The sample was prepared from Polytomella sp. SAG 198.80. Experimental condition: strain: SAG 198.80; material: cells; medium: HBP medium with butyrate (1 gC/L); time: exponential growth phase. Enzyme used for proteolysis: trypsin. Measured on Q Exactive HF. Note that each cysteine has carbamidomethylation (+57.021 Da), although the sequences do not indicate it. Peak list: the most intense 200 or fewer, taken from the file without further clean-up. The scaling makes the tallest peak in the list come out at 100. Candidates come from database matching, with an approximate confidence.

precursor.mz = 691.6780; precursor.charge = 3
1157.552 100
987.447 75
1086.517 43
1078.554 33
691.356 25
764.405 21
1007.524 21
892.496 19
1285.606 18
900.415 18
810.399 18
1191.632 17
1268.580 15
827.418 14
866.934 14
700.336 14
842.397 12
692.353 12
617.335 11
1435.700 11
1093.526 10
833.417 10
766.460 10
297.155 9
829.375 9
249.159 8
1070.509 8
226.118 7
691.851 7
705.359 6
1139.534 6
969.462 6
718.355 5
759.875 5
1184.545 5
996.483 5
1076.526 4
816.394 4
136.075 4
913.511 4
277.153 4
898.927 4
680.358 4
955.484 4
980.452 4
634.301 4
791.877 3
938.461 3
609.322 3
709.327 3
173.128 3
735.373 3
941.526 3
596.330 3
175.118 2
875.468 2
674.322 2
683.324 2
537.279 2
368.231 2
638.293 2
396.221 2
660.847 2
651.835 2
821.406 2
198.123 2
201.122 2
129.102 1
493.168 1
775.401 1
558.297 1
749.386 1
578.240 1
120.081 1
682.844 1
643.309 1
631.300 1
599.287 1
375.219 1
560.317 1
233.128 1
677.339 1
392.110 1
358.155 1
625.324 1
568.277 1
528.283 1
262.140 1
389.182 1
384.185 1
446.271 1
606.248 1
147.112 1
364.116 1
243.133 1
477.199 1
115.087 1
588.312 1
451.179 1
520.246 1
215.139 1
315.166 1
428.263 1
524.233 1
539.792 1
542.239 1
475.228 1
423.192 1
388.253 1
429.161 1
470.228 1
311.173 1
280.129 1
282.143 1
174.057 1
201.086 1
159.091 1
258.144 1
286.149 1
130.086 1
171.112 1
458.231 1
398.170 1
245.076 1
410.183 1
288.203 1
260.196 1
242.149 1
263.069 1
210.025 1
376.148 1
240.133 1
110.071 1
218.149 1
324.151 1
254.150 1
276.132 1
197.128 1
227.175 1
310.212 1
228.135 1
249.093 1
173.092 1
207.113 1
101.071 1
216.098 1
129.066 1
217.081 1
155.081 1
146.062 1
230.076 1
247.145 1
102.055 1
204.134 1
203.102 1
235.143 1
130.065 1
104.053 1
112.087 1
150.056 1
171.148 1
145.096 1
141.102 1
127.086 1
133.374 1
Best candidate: LYLTM(+15.99)DELADKFGNGTLR
Est. probability: 99%
Modified residues: oxidation on M5
Monoisotopic mass: 2072.0248 Da
Precursor mass error: -6.1 ppm
Cleavages seen: 15 of 17
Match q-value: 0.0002
Source protein: assimilatory sulfite reductase (ferredoxin) (PPAR00522_LOCUS3157, A0A7S0UMK6)
Stretches of unproven order: L1-Y2, G15-T16
Fragment assignments:
* 102.055 = immonium E
* 104.053 = immonium M
* 112.087 = immonium R-NH3
* 120.081 = immonium F
* 136.075 = immonium Y
* 175.118 = y1
* 249.159 = a2
* 277.153 = b2
* 288.203 = y2
* 315.166 = int(ADK)
* 364.116 = int(TM(+15.99)D)
* 392.110 = int(M(+15.99)DE)
* 428.263 = y4-H2O
* 446.271 = y4
* 477.199 = int(LTM(+15.99)D)
* 539.792 = y10++
* 560.317 = y5
* 596.330 = y11++
* 617.335 = y6
* 651.835 = y12-H2O++
* 660.847 = y12++
* 718.355 = y13++
* 759.875 = y14-CH4SO++
* 764.405 = y7
* 791.877 = y14++
* 810.399 = y15-CH4SO++
* 842.397 = y15++
* 875.468 = y8-NH3
* 892.496 = y8
* 898.927 = y16++
* 1007.524 = y9
* 1078.554 = y10
* 1191.632 = y11
* 1435.700 = y13